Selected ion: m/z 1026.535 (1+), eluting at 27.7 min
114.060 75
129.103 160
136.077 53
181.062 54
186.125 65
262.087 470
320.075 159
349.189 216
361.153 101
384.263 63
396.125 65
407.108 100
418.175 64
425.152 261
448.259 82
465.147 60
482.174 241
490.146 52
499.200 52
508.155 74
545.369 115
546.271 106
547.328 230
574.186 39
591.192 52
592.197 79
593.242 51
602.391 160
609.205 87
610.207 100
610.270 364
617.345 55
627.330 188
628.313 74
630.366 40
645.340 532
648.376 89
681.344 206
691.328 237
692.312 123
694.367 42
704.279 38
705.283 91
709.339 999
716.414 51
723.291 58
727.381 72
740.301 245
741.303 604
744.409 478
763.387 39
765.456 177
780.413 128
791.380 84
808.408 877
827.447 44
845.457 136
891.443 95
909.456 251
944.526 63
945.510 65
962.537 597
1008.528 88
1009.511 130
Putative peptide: NM(ox)YGKVVTV, firm, 99%
Modified residues: oxidation on M2 | Cleavages seen: 7 of 8 | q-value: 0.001 | Taxon: Homo sapiens
Fragment ions:
m/z 545.369: y(5)
m/z 602.391: y(6)
m/z 765.456: y(7)
m/z 262.087: b(2)
m/z 425.152: b(3)
m/z 482.174: b(4)
m/z 610.270: b(5)
m/z 709.339: b(6)
m/z 808.408: b(7)
m/z 909.456: b(8)
m/z 361.153: b(3)-CH4SO
m/z 418.175: b(4)-CH4SO
m/z 465.147: b(4)-NH3
m/z 546.271: b(5)-CH4SO
m/z 593.242: b(5)-NH3
m/z 645.340: b(6)-CH4SO
m/z 691.328: b(6)-H2O
m/z 692.312: b(6)-NH3
m/z 744.409: b(7)-CH4SO
m/z 791.380: b(7)-NH3
m/z 845.457: b(8)-CH4SO
m/z 891.443: b(8)-H2O
m/z 681.344: a(6)
m/z 780.413: a(7)
m/z 962.537: parent-CH4SO
m/z 1008.528: parent-H2O
m/z 1009.511: parent-NH3
m/z 186.125: int(GK)
m/z 349.189: int(YGK)
m/z 384.263: int(GKVV)
m/z 448.259: int(YGKV)
m/z 136.077: Y immonium

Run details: Material from Homo sapiens was analysed. The study asks how aberrant SUMOylation shapes the HLA class-I immunopeptidome of lymphoma and other cancer cells. A panel of lymphoma cell lines was profiled by HLA-I ligandomics, and selected lines were treated with the SUMOylation inhibitor subasumstat (TAK-981), IFN-gamma or both. This deposit holds a single HLA class-I ligand run from one untreated panel cell line. Conditions of this sample: strain: Karpas-1106P; material: cells (cell line); health: primary mediastinal large B-cell lymphoma; extract: HLA class-I bound peptides (W6/32 immunopurification). The analysis was done without digesting the sample with a protease. Instrument: Q Exactive (fragmentation by HCD).